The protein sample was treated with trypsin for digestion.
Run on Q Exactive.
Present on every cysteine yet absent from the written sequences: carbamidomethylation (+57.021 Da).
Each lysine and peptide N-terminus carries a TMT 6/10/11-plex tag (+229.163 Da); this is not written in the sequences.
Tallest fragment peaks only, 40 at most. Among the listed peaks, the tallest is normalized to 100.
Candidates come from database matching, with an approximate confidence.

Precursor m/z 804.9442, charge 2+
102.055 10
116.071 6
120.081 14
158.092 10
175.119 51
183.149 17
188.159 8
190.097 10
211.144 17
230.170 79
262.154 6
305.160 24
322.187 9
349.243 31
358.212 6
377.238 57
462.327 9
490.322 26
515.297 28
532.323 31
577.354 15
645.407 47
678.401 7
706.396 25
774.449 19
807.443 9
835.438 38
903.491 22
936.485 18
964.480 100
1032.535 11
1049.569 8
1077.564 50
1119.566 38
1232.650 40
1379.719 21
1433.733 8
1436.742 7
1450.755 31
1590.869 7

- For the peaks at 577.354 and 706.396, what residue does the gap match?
  Gap: 129.042 | Match: glutamate (E) | Residue mass: 129.043

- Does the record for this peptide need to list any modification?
  Nope.

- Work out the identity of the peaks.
  175.119 [y1 +R] | 322.187 [y2 +F] | 532.323 [y4 +PI] | 645.407 [y5 +L] | 774.449 [y6 +E] | 903.491 [y7 +E] | 1032.535 [y8 +E] | 1119.566 [y9 +S] | 1232.650 [y10 +L] | 377.238 [b1 +F] | 490.322 [b2 +L] | 577.354 [b3 +S] | 706.396 [b4 +E] | 835.438 [b5 +E] | 964.480 [b6 +E] | 1077.564 [b7 +L] | 158.092 [y1-NH3] | 305.160 [y2-NH3] | 515.297 [y4-NH3] | 349.243 [a1] | 462.327 [a2] | 678.401 [a4] | 807.443 [a5] | 936.485 [a6] | 1049.569 [a7] | 183.149 [int(LP-CO)] | 211.144 [int(LP)] | 358.212 [int(PIF)] | 102.055 [imm E] | 120.081 [imm F] | 230.170 [intact tag]

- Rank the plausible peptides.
  FLSEEELPIFR
Reliability: 0.99

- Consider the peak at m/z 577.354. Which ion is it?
  m/z 577.354, ion b3, the first 3 residues (FLS), charge 1+.

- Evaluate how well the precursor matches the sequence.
  With a calculated m/z of 804.9454, the error comes to -1.5 ppm.

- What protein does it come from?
  Aminoacyltransferase FemA (femA, P0A0A5), residues 195 to 205 (shared; other genes: 1).

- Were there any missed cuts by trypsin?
  No missed cleavages.